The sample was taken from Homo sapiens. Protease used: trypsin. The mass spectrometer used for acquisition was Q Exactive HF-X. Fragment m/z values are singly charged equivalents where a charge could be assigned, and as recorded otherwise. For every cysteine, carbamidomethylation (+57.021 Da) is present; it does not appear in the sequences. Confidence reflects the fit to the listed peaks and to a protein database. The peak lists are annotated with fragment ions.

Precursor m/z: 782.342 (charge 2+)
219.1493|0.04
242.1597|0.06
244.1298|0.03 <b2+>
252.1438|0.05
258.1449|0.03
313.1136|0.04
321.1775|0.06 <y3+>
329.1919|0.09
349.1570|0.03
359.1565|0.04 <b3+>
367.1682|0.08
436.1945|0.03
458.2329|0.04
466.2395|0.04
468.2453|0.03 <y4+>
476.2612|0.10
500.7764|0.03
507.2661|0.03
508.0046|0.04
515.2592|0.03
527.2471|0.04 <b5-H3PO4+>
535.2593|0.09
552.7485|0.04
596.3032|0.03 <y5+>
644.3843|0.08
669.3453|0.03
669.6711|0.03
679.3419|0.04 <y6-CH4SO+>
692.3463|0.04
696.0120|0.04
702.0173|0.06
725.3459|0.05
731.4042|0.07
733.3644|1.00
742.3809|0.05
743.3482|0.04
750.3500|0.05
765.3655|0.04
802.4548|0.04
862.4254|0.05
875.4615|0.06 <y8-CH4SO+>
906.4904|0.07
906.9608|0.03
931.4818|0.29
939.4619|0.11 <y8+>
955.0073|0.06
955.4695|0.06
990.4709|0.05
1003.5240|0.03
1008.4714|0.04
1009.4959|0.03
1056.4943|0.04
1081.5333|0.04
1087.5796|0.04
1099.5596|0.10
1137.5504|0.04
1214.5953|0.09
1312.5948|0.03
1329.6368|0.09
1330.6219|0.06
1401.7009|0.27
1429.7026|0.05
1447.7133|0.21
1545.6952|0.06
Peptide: KDDVS[+79.9663]PVM[+15.9949]QFSSK
Confidence in the match: confident, 99%
Mods: phosphorylation on S5 and oxidation on M8
Formula: C63H103N16O26PS
Matched intensity: 9%
Bonds covered: 6 of 12
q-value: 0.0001
Species: Homo sapiens
Precursor neutral mass: 1562.669 Da
Order not shown by the fragments: K1-D2, V4-S5, P6-M8, S11-K13